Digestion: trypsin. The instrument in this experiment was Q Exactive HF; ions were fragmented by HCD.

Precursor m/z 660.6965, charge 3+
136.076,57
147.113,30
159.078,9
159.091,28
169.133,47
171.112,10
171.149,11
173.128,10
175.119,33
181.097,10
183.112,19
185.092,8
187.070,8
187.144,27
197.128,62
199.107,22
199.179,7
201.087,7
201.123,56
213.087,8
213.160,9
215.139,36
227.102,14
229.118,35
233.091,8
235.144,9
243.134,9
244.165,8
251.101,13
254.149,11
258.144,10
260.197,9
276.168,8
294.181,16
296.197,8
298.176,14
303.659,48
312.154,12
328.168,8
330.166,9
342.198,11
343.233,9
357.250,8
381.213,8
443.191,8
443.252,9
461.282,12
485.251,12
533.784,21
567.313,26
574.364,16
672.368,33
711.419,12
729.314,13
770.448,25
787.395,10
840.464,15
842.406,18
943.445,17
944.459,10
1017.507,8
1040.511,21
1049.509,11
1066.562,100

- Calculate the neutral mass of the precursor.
  1979.068 Da; that is (m/z − 1.00728) times 3.

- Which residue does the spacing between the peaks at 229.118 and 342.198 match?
  The match is leucine or isoleucine (L/I): gap 113.080, residue mass 113.084.

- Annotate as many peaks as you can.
  m/z 175.12: y1 +R
m/z 276.17: y2 +T
m/z 461.28: y3 +K[Carbamidomethyl]
m/z 574.36: y4 +I
m/z 711.42: y5 +H
m/z 840.46: y6 +E
m/z 485.25: y7++ +E
m/z 1066.56: y8 +P
m/z 533.78: y8++
m/z 229.12: b2 +LD
m/z 342.20: b3 +I
m/z 443.25: b4 +T
m/z 201.12: a2
m/z 254.15: internal GVP
m/z 258.14: internal TGV
m/z 312.15: internal DIT-H2O
m/z 330.17: internal DIT

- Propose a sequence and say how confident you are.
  {"LDITTLTGVPEEHIK[Carbamidomethyl]TR": 0.90}